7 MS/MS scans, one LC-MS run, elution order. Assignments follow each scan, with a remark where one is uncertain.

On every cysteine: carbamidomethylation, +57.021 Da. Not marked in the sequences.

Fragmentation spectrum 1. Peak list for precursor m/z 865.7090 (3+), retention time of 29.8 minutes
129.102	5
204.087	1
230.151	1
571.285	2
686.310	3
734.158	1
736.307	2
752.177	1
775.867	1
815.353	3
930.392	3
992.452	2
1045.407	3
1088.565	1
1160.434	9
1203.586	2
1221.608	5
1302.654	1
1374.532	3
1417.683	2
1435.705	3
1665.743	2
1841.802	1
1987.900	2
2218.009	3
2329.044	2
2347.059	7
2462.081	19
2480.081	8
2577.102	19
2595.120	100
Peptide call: RVAEDDEDDDVDTKKQKTEEDD (99%)
Interpreted peaks:
- 571.285: b5
- 686.310: b6
- 736.307: y6
- 775.867: y13²⁺
- 815.353: b7
- 992.452: y8
- 1045.407: b9
- 1160.434: b10
- 1203.586: y10-H2O
- 1221.608: y10
- 1374.532: b12
- 1417.683: y12-H2O
- 1435.705: y12
- 1665.743: y14
- 1841.802: b16-H2O
- 2218.009: b19
- 2329.044: b20-H2O
- 2347.059: b20
- 2462.081: b21
- 2595.120: parent

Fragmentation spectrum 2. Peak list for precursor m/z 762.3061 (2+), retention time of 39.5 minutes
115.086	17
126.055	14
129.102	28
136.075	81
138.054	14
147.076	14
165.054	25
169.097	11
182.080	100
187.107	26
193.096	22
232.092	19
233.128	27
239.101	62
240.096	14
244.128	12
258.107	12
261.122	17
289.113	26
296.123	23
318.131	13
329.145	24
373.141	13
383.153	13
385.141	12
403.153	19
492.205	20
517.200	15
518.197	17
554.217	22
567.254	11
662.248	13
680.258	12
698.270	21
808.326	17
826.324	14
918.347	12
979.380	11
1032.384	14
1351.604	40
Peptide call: SGSPYGGGYGSGGGSGGY (99%)
Interpreted peaks:
- 136.075: imm(Y)
- 182.080: y1
- 232.092: b3
- 233.128: int PY-CO
- 239.101: y2
- 261.122: int PY
- 296.123: y3
- 329.145: b4
- 383.153: y4
- 492.205: b5
- 554.217: y7
- 680.258: y9-H2O
- 698.270: y9
- 808.326: b9-H2O
- 826.324: b9
- 918.347: y11
- 1032.384: y13

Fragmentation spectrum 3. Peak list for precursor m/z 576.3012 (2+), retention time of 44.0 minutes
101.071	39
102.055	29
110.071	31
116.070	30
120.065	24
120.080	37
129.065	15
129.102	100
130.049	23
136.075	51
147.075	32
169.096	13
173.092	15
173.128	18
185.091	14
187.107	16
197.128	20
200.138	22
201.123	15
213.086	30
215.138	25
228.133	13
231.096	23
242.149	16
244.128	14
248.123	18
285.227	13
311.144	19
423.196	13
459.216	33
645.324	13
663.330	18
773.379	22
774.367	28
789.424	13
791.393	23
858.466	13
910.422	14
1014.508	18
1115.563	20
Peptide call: QIKYEELQT (80%)
Interpreted peaks:
- 101.071: a1
- 102.055: y1-H2O
- 120.065: y1
- 136.075: imm(Y)
- 231.096: y2-NH3
- 242.149: b2
- 248.123: y2
- 645.324: b5-NH3
- 773.379: b6-H2O
- 774.367: b6-NH3
- 791.393: b6
- 1014.508: b8-H2O

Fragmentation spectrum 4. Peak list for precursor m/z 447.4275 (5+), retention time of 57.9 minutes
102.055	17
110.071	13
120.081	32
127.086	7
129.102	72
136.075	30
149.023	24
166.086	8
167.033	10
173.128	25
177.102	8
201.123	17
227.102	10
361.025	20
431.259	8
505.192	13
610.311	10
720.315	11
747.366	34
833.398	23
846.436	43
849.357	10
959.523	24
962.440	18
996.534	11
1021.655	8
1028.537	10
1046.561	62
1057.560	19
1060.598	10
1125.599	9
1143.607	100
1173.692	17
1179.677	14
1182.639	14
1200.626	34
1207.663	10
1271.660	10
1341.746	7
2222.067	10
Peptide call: ISKPEYDEAGPSIVHRKCF (99%)
Interpreted peaks:
- 102.055: imm(E)
- 110.071: imm(H)
- 120.081: imm(F)
- 136.075: imm(Y)
- 166.086: y1
- 173.128: a2
- 201.123: b2
- 227.102: int PE
- 505.192: int PEYD
- 610.311: y4
- 747.366: y5
- 833.398: b7
- 846.436: y6
- 959.523: y7
- 962.440: b8
- 1028.537: y8-H2O
- 1046.561: y8
- 1125.599: y9-H2O
- 1143.607: y9
- 1200.626: y10
- 1271.660: y11

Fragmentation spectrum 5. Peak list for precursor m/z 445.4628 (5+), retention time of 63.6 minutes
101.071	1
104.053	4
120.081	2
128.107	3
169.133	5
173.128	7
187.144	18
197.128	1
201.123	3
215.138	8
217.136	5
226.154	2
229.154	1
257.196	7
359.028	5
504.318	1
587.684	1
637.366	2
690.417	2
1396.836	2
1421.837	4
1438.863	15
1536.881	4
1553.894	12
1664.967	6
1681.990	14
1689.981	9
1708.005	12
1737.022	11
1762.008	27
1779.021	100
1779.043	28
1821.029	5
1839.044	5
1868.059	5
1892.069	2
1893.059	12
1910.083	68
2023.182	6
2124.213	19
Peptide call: VTIMPKDIQLARRIRGERA (90%)
Interpreted peaks:
- 101.071: imm(Q)
- 104.053: imm(M)
- 173.128: a2
- 187.144: int TI-CO
- 197.128: int TI-H2O
- 201.123: b2
- 215.138: int TI
- 226.154: int PK
- 637.366: y16³⁺
- 1421.837: y12-NH3
- 1438.863: y12
- 1536.881: y13-NH3
- 1553.894: y13
- 1664.967: y14-NH3
- 1681.990: y14
- 1762.008: y15-NH3
- 1779.043: y15
- 1892.069: y16-H2O
- 1893.059: y16-NH3
- 1910.083: y16
- 2023.182: y17
- 2124.213: y18

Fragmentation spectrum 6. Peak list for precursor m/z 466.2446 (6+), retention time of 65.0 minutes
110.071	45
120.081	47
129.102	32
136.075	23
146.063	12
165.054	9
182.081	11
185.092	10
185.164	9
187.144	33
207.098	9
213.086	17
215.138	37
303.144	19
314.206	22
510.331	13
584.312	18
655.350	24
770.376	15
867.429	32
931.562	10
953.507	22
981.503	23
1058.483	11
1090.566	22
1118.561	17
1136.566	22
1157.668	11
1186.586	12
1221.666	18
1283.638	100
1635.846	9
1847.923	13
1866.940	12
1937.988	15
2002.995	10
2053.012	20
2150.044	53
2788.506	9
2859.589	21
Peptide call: TLVLTDPDAPSRKDPKFREWHHF (90%)
Interpreted peaks:
- 110.071: imm(H)
- 120.081: imm(F)
- 185.092: int PS
- 187.144: a2
- 213.086: int DP
- 215.138: b2
- 303.144: y2
- 314.206: b3
- 510.331: b5-H2O
- 584.312: int PSRKD
- 1058.483: y7
- 1186.586: y8
- 1283.638: y9
- 1866.940: y14
- 1937.988: y15
- 2053.012: y16
- 2150.044: y17

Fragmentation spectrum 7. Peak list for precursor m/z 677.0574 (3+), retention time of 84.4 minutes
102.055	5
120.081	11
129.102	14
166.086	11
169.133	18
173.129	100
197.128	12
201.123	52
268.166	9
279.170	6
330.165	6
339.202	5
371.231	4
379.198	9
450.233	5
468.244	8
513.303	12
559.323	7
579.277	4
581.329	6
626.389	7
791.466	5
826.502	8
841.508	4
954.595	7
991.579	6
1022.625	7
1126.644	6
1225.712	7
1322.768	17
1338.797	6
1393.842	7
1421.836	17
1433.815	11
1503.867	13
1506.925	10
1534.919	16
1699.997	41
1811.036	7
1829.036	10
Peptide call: SLEPVAAELKSLLGKDVLF (90%)
Interpreted peaks:
- 102.055: imm(E)
- 120.081: imm(F)
- 166.086: y1
- 169.133: int PV-CO
- 173.129: a2
- 197.128: int PV
- 201.123: b2
- 268.166: int PVA
- 279.170: y2
- 330.165: b3
- 339.202: int PVAA
- 371.231: int ELK
- 468.244: int PVAAE
- 581.329: int PVAAEL
- 791.466: y7
- 991.579: y9
- 1503.867: y14
- 1699.997: y16
- 1811.036: y17-H2O
- 1829.036: y17

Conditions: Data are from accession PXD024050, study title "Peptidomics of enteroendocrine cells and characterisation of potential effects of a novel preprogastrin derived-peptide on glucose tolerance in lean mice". The sample comes from Mus musculus. The analysis was done without digesting the sample with a protease. The data come from Q Exactive.